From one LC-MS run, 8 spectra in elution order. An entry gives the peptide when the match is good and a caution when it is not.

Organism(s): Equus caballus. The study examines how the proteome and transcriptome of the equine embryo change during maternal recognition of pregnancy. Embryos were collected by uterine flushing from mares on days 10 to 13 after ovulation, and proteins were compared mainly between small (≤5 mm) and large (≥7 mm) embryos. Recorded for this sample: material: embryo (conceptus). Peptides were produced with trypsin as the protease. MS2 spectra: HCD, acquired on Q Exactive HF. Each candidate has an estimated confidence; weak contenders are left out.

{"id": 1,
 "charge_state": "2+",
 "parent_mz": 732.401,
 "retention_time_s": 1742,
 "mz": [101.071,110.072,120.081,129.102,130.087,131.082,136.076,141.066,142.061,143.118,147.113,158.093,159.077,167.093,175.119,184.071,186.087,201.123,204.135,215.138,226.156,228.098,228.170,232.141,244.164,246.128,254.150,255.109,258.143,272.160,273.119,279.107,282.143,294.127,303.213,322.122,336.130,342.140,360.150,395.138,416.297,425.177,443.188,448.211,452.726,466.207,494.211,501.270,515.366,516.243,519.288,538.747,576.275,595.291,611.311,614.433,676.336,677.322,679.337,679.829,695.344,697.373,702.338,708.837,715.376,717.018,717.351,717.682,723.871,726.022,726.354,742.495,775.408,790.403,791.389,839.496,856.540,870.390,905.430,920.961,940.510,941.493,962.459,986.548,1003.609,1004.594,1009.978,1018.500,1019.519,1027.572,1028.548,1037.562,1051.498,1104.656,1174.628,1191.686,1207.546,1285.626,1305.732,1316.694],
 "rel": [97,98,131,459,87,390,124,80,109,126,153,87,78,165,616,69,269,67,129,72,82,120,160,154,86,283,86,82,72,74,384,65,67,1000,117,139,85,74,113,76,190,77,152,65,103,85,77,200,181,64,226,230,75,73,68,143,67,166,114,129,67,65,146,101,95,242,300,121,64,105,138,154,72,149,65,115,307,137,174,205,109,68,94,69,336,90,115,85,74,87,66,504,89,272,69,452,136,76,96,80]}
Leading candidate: (+57.02)-TNSTFNQVVLKR
Confidence: highly likely
Modifications: carbamidomethylation on the N-terminus
Bonds covered: 11 of 11
Peaks accounted for: 101.071 is imm Q, 120.081 is imm F, 131.082 is a(1), 158.093 is y(1)-NH3, 159.077 is b(1), 175.119 is y(1), 255.109 is b(2)-H2O, 273.119 is b(2), 303.213 is y(2), 342.140 is b(3)-H2O, 360.150 is b(3), 416.297 is y(3), 443.188 is b(4)-H2O, 515.366 is y(4), 614.433 is y(5), 742.495 is y(6), 856.540 is y(7), 1003.609 is y(8), 1104.656 is y(9), 1191.686 is y(10), 1305.732 is y(11)

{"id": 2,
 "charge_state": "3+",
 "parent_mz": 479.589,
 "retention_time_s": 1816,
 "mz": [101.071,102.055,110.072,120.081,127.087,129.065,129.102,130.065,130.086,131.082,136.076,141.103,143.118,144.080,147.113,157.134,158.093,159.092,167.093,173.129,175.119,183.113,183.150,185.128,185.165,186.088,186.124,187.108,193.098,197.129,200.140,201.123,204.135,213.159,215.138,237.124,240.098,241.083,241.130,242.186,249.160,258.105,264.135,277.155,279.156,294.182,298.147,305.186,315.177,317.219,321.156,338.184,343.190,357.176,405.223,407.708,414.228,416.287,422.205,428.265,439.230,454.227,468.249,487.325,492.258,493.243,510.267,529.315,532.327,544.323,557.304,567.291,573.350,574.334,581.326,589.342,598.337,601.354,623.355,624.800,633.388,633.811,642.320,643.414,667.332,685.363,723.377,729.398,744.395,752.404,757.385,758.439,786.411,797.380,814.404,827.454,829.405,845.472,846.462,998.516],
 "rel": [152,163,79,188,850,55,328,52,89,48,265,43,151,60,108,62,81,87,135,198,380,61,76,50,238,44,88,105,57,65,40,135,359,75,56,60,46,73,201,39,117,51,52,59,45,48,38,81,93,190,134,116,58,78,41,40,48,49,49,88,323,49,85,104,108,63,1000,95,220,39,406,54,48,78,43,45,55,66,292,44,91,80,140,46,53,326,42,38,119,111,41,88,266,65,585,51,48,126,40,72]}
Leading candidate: (+57.02)-TRLEQEIATYR
Confidence: about even
Close rivals: TRLE(+57.02)QEIATYR [less likely]
Same sequence; the site is what is uncertain.
Peaks accounted for, taking the likeliest candidate: 101.071 is imm Q, 102.055 is imm E, 131.082 is a(1), 136.076 is imm Y, 158.093 is b(2)++, 175.119 is y(1), 279.156 is b(4)++, 298.147 is b(2)-NH3, 315.177 is b(2), 321.156 is y(2)-NH3, 338.184 is y(2), 343.190 is b(5)++, 407.708 is b(6)++, 422.205 is y(3)-NH3, 428.265 is b(3), 439.230 is y(3), 492.258 is y(4)-H2O, 493.243 is y(4)-NH3, 510.267 is y(4), 557.304 is b(4), 623.355 is y(5), 685.363 is b(5), 752.404 is y(6), 786.411 is a(6), 797.380 is b(6)-NH3, 814.404 is b(6), 998.516 is b(8)

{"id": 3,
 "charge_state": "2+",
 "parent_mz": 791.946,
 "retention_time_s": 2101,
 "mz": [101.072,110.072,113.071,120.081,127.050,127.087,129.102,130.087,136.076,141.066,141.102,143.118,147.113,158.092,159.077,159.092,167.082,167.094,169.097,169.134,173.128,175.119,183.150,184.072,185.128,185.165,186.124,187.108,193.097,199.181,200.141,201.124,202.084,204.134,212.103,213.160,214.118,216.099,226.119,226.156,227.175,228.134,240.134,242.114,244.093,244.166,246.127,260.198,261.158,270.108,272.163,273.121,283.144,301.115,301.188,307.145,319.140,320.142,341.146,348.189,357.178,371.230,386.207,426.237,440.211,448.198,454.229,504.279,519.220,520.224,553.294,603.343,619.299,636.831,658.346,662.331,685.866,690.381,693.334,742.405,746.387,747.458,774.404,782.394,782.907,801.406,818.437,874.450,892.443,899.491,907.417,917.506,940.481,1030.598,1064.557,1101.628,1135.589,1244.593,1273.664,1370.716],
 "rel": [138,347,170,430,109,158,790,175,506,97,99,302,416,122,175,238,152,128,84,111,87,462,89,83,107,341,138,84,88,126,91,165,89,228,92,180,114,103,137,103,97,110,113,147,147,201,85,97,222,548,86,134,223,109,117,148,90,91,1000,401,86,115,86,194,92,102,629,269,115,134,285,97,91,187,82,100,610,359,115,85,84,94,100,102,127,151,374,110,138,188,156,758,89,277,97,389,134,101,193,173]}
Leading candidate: VLPD(+57.02)AIVQSVGVSGGK
Confidence: highly likely
Modifications: carbamidomethylation on D4
Bonds covered: 14 of 15
Peaks accounted for: 101.072 is imm Q, 129.102 is y(1)-H2O, 130.087 is y(1)-NH3, 147.113 is y(1), 184.072 is internal SGG-H2O, 185.165 is a(2), 186.124 is y(2)-H2O, 187.108 is y(2)-NH3, 202.084 is internal SGG, 204.134 is y(2), 213.160 is b(2), 261.158 is y(3), 341.146 is internal PD(+57.02)A, 348.189 is y(4), 357.178 is internal D(+57.02)AI, 454.229 is internal LPD(+57.02)A, 504.279 is y(6), 553.294 is b(5), 603.343 is y(7), 685.866 is y(14)++, 690.381 is y(8), 742.405 is y(15)++, 801.406 is y(9)-NH3, 818.437 is y(9), 899.491 is y(10)-H2O, 917.506 is y(10), 1030.598 is y(11), 1101.628 is y(12), 1273.664 is y(13), 1370.716 is y(14)

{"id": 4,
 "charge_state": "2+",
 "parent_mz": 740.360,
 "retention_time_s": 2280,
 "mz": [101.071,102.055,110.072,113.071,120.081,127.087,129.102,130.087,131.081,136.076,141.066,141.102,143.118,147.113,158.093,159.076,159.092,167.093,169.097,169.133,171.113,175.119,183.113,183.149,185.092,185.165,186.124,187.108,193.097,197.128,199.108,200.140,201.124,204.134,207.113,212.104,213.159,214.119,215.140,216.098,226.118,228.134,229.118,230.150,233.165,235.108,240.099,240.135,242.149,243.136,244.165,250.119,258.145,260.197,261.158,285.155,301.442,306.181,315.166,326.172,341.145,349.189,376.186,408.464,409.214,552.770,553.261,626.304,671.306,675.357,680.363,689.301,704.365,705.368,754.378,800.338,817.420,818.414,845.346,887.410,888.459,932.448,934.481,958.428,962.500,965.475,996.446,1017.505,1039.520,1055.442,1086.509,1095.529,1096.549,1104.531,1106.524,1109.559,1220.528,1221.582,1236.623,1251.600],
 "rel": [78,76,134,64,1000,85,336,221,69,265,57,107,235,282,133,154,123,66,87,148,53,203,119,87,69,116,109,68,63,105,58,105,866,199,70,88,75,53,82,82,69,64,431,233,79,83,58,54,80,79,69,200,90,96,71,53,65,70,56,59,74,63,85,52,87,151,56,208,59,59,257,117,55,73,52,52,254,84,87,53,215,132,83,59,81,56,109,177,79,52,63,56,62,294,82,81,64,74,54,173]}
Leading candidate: DLFSEAHSE(+57.02)FLK
Confidence: more likely than not
Peaks accounted for: 102.055 is imm E, 110.072 is imm H, 120.081 is imm F, 129.102 is y(1)-H2O, 130.087 is y(1)-NH3, 147.113 is y(1), 201.124 is a(2), 207.113 is internal FS-CO, 229.118 is b(2), 233.165 is internal LF-CO, 235.108 is internal FS, 260.197 is y(2), 261.158 is internal LF, 376.186 is b(3), 409.214 is y(6)++, 552.770 is y(9)++, 626.304 is y(10)++, 680.363 is y(5), 817.420 is y(6), 888.459 is y(7), 1017.505 is y(8), 1055.442 is b(9)-H2O, 1104.531 is y(9), 1220.528 is b(10), 1251.600 is y(10)

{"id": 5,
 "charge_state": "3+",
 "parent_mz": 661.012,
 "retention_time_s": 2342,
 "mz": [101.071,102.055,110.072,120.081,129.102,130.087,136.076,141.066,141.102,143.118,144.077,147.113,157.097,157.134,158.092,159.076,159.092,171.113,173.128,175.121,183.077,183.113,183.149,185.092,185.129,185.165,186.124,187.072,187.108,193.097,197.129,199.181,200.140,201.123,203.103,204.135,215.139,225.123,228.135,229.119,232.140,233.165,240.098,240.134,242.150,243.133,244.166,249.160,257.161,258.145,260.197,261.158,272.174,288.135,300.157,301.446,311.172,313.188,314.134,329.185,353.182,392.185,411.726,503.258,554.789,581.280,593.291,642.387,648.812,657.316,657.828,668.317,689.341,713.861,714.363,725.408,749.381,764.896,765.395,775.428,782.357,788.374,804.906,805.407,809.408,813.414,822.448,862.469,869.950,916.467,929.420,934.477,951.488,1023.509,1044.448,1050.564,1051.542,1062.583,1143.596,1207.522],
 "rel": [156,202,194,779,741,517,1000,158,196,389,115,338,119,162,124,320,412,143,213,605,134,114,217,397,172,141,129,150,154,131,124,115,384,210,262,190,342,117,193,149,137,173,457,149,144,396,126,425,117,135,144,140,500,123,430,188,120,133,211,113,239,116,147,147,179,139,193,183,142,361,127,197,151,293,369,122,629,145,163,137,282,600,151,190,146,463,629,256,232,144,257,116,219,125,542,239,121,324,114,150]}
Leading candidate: TTEWIDALVEPHQEALK with an M+1 precursor
Confidence: highly likely
Modifications: none
Bonds covered: 6 of 16
Protein's organism: Equus caballus
Peaks accounted for: 101.071 is imm Q, 102.055 is imm E, 110.072 is imm H, 129.102 is y(1)-H2O, 130.087 is y(1)-NH3, 147.113 is y(1), 159.092 is imm W, 185.092 is b(2)-H2O, 203.103 is b(2), 260.197 is y(2), 314.134 is b(3)-H2O, 411.726 is y(7)++, 822.448 is y(7), 951.488 is y(8), 1050.564 is y(9)

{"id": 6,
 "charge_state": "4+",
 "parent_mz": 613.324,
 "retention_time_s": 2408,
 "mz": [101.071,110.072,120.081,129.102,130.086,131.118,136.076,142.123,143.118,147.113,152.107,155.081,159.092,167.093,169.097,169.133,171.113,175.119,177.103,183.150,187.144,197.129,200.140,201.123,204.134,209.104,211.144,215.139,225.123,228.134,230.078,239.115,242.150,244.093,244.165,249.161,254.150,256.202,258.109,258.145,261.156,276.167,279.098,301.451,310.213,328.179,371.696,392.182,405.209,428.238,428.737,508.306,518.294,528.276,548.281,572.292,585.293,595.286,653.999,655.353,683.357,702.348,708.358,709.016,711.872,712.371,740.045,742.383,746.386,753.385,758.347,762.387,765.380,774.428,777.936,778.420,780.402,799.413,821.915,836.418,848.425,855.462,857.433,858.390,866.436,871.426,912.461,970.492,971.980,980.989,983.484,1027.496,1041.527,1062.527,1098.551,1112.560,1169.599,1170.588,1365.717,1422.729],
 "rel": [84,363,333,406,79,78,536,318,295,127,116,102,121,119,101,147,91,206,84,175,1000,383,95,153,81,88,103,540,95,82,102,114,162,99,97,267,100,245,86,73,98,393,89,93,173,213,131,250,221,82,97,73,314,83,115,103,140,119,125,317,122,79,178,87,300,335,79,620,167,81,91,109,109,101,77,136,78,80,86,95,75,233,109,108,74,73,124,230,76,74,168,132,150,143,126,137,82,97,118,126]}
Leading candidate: LTLYDIAHTPGVAAD(+57.02)LSHIETR
Confidence: less likely
Close rivals: LTLYDIAH(+57.02)TPGVAADLSHIETR [less likely]
Same sequence; the site is what is uncertain.
Peaks accounted for, taking the likeliest candidate: 110.072 is imm H, 136.076 is imm Y, 143.118 is internal VA-CO, 155.081 is internal PG, 171.113 is internal VA, 175.119 is y(1), 187.144 is a(2), 197.129 is b(2)-H2O, 201.123 is internal LS, 209.104 is internal AH, 215.139 is b(2), 228.134 is internal GVA, 239.115 is internal HT, 242.150 is internal VAA, 244.093 is internal AD(+57.02), 254.150 is internal PGV, 276.167 is y(2), 279.098 is internal YD, 310.213 is b(3)-H2O, 328.179 is y(5)++, 371.696 is y(6)++, 392.182 is internal LYD, 405.209 is y(3), 428.238 is y(7)++, 518.294 is y(4), 585.293 is y(10)++, 653.999 is y(18)+++, 655.353 is y(5), 708.358 is y(19)+++, 711.872 is y(13)++, 712.371 is b(14)++, 742.383 is y(6), 753.385 is y(14)-H2O++, 762.387 is y(14)++, 821.915 is y(15)-H2O++, 855.462 is y(7), 857.433 is y(16)-H2O++, 866.436 is y(16)++, 971.980 is y(18)-NH3++, 1098.551 is y(9), 1169.599 is y(10), 1422.729 is y(13)

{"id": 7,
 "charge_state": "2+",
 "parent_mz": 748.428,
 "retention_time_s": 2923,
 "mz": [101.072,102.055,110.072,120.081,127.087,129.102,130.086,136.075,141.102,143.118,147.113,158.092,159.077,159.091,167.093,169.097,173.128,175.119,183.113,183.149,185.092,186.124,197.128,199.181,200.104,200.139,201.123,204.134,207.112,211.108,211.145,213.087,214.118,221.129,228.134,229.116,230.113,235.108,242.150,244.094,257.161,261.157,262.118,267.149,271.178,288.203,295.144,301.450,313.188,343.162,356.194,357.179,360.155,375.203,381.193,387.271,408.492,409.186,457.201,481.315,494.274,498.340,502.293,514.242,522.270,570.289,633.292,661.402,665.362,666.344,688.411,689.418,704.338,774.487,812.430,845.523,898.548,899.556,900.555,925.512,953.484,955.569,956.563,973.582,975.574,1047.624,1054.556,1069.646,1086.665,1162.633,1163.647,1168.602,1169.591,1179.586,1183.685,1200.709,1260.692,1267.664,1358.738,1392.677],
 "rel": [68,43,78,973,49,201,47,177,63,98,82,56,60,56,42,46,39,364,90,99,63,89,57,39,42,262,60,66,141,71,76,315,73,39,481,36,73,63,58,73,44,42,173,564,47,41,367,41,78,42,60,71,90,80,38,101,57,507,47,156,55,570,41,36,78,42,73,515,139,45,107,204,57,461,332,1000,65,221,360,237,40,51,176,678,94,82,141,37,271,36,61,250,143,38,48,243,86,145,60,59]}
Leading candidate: FFNLQALYPLLR with an M+1 precursor
Confidence: almost certain
Modifications: none
Bonds covered: 9 of 11
Protein's organism: Equus caballus
Peaks accounted for: 101.072 is imm Q, 120.081 is imm F, 136.075 is imm Y, 158.092 is y(1)-NH3, 175.119 is y(1), 183.149 is internal PL-CO, 200.104 is internal QA, 200.139 is internal NL-CO, 211.145 is internal PL, 228.134 is internal NL, 242.150 is internal LQ, 262.118 is internal FN, 267.149 is a(2), 271.178 is y(2)-NH3, 288.203 is y(2), 295.144 is b(2), 313.188 is internal LQA, 356.194 is internal NLQ, 375.203 is internal FNL, 381.193 is a(3), 409.186 is b(3), 481.315 is y(4)-NH3, 494.274 is a(4), 498.340 is y(4), 522.270 is b(4), 661.402 is y(5), 704.338 is b(6)-NH3, 774.487 is y(6), 845.523 is y(7), 956.563 is y(8)-NH3, 973.582 is y(8), 1069.646 is y(9)-NH3, 1086.665 is y(9), 1183.685 is y(10)-NH3, 1200.709 is y(10)

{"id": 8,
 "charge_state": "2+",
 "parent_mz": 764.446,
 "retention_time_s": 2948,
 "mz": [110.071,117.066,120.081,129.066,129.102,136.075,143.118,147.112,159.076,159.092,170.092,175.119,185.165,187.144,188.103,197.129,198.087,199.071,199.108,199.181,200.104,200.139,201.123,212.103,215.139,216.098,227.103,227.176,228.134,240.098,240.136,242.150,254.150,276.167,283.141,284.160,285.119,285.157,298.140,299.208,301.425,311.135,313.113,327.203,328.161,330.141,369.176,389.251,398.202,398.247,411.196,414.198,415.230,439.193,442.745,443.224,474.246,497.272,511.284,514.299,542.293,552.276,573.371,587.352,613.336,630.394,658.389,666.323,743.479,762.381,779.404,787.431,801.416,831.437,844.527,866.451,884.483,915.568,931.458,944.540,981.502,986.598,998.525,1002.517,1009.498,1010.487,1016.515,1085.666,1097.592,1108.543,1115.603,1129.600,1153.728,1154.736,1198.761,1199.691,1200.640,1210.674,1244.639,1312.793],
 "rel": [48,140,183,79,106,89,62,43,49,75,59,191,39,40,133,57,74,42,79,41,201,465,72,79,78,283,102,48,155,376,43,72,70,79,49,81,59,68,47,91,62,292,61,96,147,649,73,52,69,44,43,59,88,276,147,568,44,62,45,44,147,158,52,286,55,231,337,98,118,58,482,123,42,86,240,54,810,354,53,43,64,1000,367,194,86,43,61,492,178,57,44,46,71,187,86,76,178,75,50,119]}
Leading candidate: (+57.02)-SANLVAATLGAILTR
Confidence: more likely than not
Peaks accounted for: 117.066 is a(1), 175.119 is y(1), 188.103 is a(2), 198.087 is b(2)-H2O, 216.098 is b(2), 242.150 is internal VAA, 276.167 is y(2), 313.113 is b(3)-NH3, 327.203 is internal NLV, 330.141 is b(3), 389.251 is y(3), 415.230 is a(4), 443.224 is b(4), 514.299 is a(5), 542.293 is b(5), 573.371 is y(5), 613.336 is b(6), 630.394 is y(6), 743.479 is y(7), 844.527 is y(8), 915.568 is y(9), 986.598 is y(10), 1085.666 is y(11), 1198.761 is y(12), 1312.793 is y(13)